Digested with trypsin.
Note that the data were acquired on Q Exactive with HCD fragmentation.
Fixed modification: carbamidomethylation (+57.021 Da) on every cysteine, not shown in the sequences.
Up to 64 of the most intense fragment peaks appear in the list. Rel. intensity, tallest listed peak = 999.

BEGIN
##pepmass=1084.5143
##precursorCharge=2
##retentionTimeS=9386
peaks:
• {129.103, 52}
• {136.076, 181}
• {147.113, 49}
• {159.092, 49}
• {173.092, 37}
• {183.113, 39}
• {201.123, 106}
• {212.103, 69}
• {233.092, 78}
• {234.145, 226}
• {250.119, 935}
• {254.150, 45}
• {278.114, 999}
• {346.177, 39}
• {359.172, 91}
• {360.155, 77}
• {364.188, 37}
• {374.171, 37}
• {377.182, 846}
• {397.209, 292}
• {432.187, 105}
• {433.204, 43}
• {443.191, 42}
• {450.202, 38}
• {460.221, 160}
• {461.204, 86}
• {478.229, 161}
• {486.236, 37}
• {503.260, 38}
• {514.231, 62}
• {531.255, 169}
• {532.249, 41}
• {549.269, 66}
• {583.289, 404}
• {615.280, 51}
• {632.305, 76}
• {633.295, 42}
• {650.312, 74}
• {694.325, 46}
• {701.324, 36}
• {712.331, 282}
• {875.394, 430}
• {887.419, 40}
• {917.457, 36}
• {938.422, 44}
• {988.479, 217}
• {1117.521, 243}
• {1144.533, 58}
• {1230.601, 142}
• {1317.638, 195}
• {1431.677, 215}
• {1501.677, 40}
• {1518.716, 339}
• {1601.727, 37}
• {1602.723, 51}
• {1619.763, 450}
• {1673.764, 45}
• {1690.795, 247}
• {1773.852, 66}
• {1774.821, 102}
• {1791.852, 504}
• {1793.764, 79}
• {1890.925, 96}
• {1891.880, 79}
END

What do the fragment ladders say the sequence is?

The precursor's neutral mass is 2167.014 Da, given m/z 1084.5143 and charge 2+.

y series from the C-terminal end, starting value H2O + H+ (19.018):
y1 147.113: +128.095 = K
y2 234.145: +87.032 = S
y3 397.209: +163.064 = Y
y4 583.289: +186.080 = W
y5 712.331: +129.042 = E
y6 875.394: +163.063 = Y
y7 988.479: +113.085 = L/I
y8 1117.521: +129.042 = E
y9 1230.601: +113.080 = L/I
y10 1317.638: +87.037 = S
y11 1431.677: +114.039 = N
y12 1518.716: +87.039 = S
y13 1619.763: +101.047 = T
y14 1690.795: +71.032 = A
y15 1791.852: +101.057 = T
y16 1890.925: +99.073 = V
Subtracting the last y ion from MH+: 277.10 = tentatively N + Y, order unknown

From the N-terminus, the b series, with one proton (1.007) as its origin:
b2 278.114: +277.107 = tentatively N + Y, order unknown
b3 377.182: +99.068 = V
b4 478.229: +101.047 = T
b5 549.269: +71.040 = A
b6 650.312: +101.043 = T
b ion 938.422: +288.110 = tentatively C(+57.02) + K, order unknown

These steps get as far as <gap 277.107>VTATSNSLELYEWYSK, leaving the gaps open. I and L are not distinguished.

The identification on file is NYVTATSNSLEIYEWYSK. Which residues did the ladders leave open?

The gap of 277.107 is NY, calculated 277.106.
Calculated mass 2167.011 Da; observed 2167.014 Da.

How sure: 99%
Interpreted peaks: y1-H2O = 129.10 | immonium Y = 136.08 | y1 = 147.11 | immonium W = 159.09 | internal TA = 173.09 | internal VT-H2O = 183.11 | internal VT = 201.12 | y2 = 234.15 | a2 = 250.12 | b2 = 278.11 | internal YVT-H2O = 346.18 | b3-H2O = 359.17 | b3-NH3 = 360.16 | internal YVT = 364.19 | b3 = 377.18 | y3 = 397.21 | b4-H2O = 460.22 | b4-NH3 = 461.20 | b4 = 478.23 | b5-H2O = 531.26 | b5 = 549.27 | y4 = 583.29 | b6-H2O = 632.31 | b6 = 650.31 | y5-H2O = 694.33 | y5 = 712.33 | y6 = 875.39 | y15-H2O²⁺ = 887.42 | b9 = 938.42 | y7 = 988.48 | y8 = 1117.52 | y9 = 1230.60 | y10 = 1317.64 | y11 = 1431.68 | y12-NH3 = 1501.68 | y12 = 1518.72 | y13-NH3 = 1602.72 | y13 = 1619.76 | y14-NH3 = 1673.76 | y14 = 1690.80 | y15-NH3 = 1774.82 | y15 = 1791.85 | y16 = 1890.93